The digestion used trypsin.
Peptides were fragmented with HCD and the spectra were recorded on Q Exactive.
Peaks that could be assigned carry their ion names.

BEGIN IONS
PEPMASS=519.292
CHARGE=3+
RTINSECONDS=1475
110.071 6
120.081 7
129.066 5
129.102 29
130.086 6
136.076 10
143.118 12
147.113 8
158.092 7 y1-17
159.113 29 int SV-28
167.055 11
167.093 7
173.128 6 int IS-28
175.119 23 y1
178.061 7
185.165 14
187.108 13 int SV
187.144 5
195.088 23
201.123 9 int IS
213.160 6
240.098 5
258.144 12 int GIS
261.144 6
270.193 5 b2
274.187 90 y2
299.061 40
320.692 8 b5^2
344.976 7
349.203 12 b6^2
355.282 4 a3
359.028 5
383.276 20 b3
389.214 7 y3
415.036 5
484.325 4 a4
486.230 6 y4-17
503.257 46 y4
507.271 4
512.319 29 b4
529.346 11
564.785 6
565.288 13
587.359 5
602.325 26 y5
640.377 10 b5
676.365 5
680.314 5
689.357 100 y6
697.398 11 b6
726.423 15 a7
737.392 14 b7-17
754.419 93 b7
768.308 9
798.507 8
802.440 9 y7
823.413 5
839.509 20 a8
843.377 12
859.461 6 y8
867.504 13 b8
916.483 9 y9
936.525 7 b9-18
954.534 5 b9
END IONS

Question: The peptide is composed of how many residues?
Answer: 14 residues.

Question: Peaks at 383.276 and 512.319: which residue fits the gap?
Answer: Between the peaks lies a gap of 129.043, matching glutamate (E), for which the residue mass is 129.043.

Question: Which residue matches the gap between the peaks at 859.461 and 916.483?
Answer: The difference is 57.022, which corresponds to glycine (G), residue mass 57.021.

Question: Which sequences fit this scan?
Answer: RLIEQGGISVNDVR (confidence 99%)

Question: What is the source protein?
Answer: Tyrosine--tRNA ligase (tyrS, A3DDC9, Acetivibrio thermocellus), residues 362 to 375.

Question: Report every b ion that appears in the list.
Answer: b2, b3, b4, b5, b6, b7, b8 and b9.